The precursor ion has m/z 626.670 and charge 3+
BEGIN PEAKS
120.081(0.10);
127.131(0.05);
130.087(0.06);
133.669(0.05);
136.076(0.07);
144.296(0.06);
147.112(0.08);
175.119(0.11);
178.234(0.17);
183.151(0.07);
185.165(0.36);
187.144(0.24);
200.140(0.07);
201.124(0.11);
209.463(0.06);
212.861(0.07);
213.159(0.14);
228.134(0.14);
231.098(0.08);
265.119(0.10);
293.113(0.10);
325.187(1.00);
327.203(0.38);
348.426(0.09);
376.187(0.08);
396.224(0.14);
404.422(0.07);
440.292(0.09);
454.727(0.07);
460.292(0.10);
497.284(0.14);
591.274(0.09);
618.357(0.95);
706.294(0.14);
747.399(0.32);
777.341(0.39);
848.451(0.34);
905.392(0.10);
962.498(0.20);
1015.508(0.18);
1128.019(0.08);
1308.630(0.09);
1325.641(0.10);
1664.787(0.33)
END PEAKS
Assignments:
618.36 → y6
327.20 → b3
185.17 → a2
848.45 → y8
747.40 → y7
962.50 → y9
1015.51 → y10-18
213.16 → b2
228.13 → int NL
175.12 → y1
293.11 → int YE
1325.64 → y12
265.12 → int YE-28
460.29 → y4
440.29 → b4
1308.63 → y12-17
231.10 → int TE
136.08 → Imm-Y
200.14 → int NL-28
Putative peptide: IVNLIYEANTEGTTIAR (0.99)
Modified residues: none
Matched intensity: 51%
Backbone bonds with an ion: 10 of 16
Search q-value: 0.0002
Protein: Arf-GAP with coiled-coil, ANK repeat and PH domain-containing protein 2 (LOC113498610, A0A7E5W1I1)
Measured neutral mass: 1876.988 Da
Residues whose order the peaks leave open: I1-V2, Y6-A8, G12-T13, T14-A16

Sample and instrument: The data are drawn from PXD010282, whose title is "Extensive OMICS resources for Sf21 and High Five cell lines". Organisms in this study: Spodoptera frugiperda and Trichoplusia ni. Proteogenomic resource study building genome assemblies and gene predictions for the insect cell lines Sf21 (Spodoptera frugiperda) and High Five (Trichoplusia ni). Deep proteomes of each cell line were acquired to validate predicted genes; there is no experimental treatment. Recorded for this sample: strain: High Five; material: cells; extract: tryptic peptides, high pH reversed-phase prefractionated; method: MaxQuant Andromeda peak list, HCD FTMS. Digested with trypsin. Note that fragments of known charge are reported as if singly charged.